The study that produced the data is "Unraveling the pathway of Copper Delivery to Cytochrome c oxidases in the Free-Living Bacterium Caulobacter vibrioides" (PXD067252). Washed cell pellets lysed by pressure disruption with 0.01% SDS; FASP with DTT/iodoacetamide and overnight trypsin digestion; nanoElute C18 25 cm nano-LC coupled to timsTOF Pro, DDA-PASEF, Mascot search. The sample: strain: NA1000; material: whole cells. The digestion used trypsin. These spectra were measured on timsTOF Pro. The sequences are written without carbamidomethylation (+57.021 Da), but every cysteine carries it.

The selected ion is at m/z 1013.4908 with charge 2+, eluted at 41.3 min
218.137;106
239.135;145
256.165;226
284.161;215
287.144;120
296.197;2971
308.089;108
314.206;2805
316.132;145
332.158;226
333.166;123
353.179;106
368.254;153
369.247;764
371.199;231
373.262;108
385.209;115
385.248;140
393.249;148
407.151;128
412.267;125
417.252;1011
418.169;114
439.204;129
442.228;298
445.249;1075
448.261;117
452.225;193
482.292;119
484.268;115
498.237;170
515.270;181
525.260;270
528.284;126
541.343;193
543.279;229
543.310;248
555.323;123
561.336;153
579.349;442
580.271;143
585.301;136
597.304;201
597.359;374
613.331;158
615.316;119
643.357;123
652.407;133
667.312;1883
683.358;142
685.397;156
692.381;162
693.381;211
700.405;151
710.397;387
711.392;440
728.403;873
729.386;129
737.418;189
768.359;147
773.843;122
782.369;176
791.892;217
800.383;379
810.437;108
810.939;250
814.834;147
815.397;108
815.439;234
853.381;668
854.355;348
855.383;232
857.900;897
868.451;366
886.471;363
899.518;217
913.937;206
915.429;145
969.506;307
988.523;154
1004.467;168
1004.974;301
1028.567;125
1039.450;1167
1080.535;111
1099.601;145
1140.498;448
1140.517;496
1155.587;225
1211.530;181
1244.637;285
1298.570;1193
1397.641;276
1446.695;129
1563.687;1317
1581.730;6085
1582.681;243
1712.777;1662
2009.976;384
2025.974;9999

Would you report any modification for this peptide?
No, none.

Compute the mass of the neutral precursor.
2024.967 Da. Working: subtract the proton mass 1.00728 from the m/z, then multiply by 2.

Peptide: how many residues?
Residue count: 18.

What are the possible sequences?
1. LSLMPSVSATWADSQYNR (0.99)

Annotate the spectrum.
y3 = 452.225; y5 = 667.312; y7 = 853.381; y8 = 1039.450; y9 = 1140.498; y10 = 1211.530; y11 = 1298.570; y12 = 1397.641; y14 = 1581.730; y15 = 1712.777; b3 = 314.206; b4 = 445.249; b7 = 728.403; b8 = 815.439; b9 = 886.471; b12 = 1244.637; b14 = 1446.695; y14-18^2 = 782.369; b3-18 = 296.197; b7-18 = 710.397; b9-18 = 868.451; b10-18 = 969.506; b11-18 = 1155.587; a4 = 417.252; a7 = 700.405; precursor-18^2 = 1004.467; precursor-17^2 = 1004.974; precursor = 2025.974; int(PSV) = 284.161; int(MPS) = 316.132; int(PSVSA) = 442.228; int(PSVSAT) = 543.279

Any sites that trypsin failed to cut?
The peptide contains none.